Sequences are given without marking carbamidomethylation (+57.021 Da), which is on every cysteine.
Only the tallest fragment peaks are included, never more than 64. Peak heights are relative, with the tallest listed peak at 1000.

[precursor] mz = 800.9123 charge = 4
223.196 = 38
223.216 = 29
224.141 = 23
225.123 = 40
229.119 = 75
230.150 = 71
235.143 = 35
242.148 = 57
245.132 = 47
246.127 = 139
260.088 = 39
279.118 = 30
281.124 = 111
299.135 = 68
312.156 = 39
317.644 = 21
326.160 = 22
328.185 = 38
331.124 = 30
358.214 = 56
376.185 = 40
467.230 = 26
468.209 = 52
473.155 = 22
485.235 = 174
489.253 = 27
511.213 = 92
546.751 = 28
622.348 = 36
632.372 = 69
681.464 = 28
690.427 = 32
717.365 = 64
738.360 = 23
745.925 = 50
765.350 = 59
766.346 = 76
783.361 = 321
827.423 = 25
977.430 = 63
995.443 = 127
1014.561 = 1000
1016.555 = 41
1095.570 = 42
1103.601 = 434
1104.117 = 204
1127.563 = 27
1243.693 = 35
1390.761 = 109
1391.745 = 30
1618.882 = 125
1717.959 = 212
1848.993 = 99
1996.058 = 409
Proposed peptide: QLENPSNPDPIFMVEVFTKPGLDTEKVR 0.90
Mods: none; Monoisotopic mass: 3199.6224 Da; Precursor error: -0.7 ppm; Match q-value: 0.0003; From protein: Carboxypeptidase regulatory-like domain-containing protein (NVIE_014210, A0A060HQ32); Observed mass: 3199.620 Da; Order not fixed by the main ion series: Q1-L2, E3-N4, P5-N7, P8-D9, P10-I11, E15-V16, T18-K19, P20-D23, T24-R28
Fragment annotation: 1014.56 y9, 1103.60 y19^2, 1996.06 y17, 783.36 b7, 1717.96 y15, 485.24 b4, 995.44 b9, 1618.88 y14, 281.12 int NPS-H2O, 1390.76 y12, 1848.99 y16, 511.21 int PSNPD, 766.35 b7-NH3, 229.12 int VE, 230.15 int TK, 632.37 y5, 299.14 int NPS, 717.37 int PIFMVE, 977.43 b9-H2O, 765.35 b7-H2O, 242.15 b2, 358.21 int PIF, 468.21 b4-NH3, 376.19 int EVF, 225.12 b2-NH3, 328.19 int VEV, 622.35 y11^2, 1243.69 y11, 279.12 int FM, 489.25 int PIFM, 467.23 b4-H2O, 224.14 b2-H2O

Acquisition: The biological material was derived from Nitrososphaera viennensis EN76. The sample: strain: EN76; material: cells; treatment: copper limitation (TETA chelator); time: 13 days; extract: TRIzol protein extract. The proteins were cleaved with trypsin. The spectra were recorded on Q Exactive Plus. The peak lists were processed by MaxQuant, which moves fragments of known charge to their 1+ m/z.